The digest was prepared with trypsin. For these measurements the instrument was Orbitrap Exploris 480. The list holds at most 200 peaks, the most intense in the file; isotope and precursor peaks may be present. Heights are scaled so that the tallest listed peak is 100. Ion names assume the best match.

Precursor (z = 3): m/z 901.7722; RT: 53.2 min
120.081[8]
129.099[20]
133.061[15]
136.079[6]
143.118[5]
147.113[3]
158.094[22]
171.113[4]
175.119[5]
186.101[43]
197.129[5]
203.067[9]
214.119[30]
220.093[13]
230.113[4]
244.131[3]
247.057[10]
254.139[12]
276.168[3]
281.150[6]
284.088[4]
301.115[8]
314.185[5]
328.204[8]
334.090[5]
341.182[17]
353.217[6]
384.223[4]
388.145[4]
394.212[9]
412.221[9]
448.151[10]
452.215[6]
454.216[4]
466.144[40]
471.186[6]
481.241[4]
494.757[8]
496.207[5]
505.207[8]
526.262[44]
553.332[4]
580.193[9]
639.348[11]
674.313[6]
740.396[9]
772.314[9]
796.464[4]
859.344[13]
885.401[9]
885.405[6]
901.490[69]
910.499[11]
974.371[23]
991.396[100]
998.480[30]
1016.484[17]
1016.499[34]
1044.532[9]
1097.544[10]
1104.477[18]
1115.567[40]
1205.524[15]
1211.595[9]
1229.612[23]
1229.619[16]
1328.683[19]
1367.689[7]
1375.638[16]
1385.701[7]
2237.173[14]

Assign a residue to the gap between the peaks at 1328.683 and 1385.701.
It works out to 57.018, which fits glycine (G) (residue mass 57.021).

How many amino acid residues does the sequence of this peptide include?
26 residues.

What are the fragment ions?
mz,ion
133.061,y1
143.118,internal-GL-CO
158.094,a2
171.113,internal-GL
203.067,y2-NH3
214.119,internal-VN
220.093,y2
230.113,internal-QT
244.131,internal-DK
247.057,internal-PC[Methylthio]
284.088,b3-NH3
301.115,b3
314.185,internal-GKQ
334.090,internal-PC[Methylthio]S
341.182,internal-PDK
384.223,internal-NVGL
388.145,b4
412.221,internal-PDKA
452.215,b9++
466.144,y4
471.186,b5-H2O
496.207,y9++
526.262,internal-PDKAN
580.193,y5
674.313,b7
885.405,b9-H2O
974.371,y9-NH3
991.396,y9
998.480,b10-H2O
1016.499,b10
1097.544,b11-H2O
1104.477,y10
1115.567,b11
1205.524,y11
1211.595,b12-H2O
1229.612,b12
1328.683,b13
1367.689,b14-H2O
1375.638,y13
1385.701,b14

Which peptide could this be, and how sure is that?
NADSTGKQTLVNVGLTLPDKANPC[Methylthio]SN
Confidence in the match: 99%
Other possibilities: -

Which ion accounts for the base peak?
mz=991.396; ion=y9; description=the last 9 residues (PDKANPCSN), charge 1+

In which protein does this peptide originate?
Ig mu chain C region (EOD39_18403, A0A444V141, Acipenser ruthenus), residues 220 to 245.

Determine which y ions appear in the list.
y1, y2, y4, y5, y9, y10, y11 and y13.

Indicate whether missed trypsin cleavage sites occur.
Yes; the enzyme missed 2, after K7 and K20.